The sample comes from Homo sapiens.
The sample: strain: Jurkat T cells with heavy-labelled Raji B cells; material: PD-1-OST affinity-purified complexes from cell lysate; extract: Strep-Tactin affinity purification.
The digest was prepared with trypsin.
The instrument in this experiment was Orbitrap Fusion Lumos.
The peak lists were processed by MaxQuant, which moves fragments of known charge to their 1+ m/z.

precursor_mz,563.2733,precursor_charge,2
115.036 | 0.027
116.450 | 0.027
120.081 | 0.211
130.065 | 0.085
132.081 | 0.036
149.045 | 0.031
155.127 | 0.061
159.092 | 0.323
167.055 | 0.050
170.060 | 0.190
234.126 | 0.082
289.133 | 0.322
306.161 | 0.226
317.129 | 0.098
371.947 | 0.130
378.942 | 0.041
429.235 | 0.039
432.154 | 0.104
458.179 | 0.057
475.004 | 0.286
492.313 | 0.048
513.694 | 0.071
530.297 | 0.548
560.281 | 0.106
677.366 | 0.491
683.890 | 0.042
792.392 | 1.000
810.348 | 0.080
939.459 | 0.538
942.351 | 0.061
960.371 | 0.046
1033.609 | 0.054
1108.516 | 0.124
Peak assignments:
y4: 530.297
y5: 677.366
y6: 792.392
y7: 939.459
a2: 306.161
immonium F: 120.081
immonium W: 159.092
Call: WFDFPFTR(+10)
Probability: 0.99
Modifications: a heavy SILAC label on R8 | Calculated mass: 1124.5319 Da | Precursor error: +0.1 ppm | Intensity explained: 59% | Protein match: E3 ubiquitin-protein ligase UBR4 (UBR4, Q5T4S7) | Position in protein: 2384-2391 | Species: Homo sapiens